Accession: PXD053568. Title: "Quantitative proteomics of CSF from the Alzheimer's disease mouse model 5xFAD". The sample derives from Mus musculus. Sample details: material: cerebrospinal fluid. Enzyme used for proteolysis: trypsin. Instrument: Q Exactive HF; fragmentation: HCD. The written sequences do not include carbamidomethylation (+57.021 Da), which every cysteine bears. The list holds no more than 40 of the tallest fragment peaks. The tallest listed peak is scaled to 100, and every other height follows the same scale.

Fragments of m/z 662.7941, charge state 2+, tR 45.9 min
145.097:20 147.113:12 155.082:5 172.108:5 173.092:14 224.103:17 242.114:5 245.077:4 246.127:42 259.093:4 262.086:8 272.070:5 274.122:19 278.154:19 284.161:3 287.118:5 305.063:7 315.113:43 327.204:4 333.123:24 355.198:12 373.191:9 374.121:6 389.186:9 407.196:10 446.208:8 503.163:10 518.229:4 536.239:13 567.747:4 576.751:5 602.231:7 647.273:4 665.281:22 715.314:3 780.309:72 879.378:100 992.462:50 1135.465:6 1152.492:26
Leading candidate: ATCLVDEEEMK
Estimated probability: 0.99
Alternatives: none
Modified residues: only the fixed ones; Molecular formula: C53H89N13O22S2; Monoisotopic mass: 1323.5687 Da; Error: +3.8 ppm; Source protein: Inter-alpha-trypsin inhibitor heavy chain H1 (Itih1, Q61702); Location: 535-545; Measured neutral mass: 1323.574 Da
Interpreted peaks:
a2	145.097
y1	147.113
b2-18	155.082
b2	173.092
int DE	245.077
int CL-28	246.127
int EE	259.093
int TC	262.086
int CL	274.122
y2	278.154
b3-18	315.113
b3	333.123
int CLV	373.191
int DEE	374.121
y3-18	389.186
y3	407.196
b4	446.208
int DEEE	503.163
y4-18	518.229
y4	536.239
y9-18^2	567.747
y9^2	576.751
y5-18	647.273
y5	665.281
y6	780.309
y7	879.378
y8	992.462
y9-17	1135.465
y9	1152.492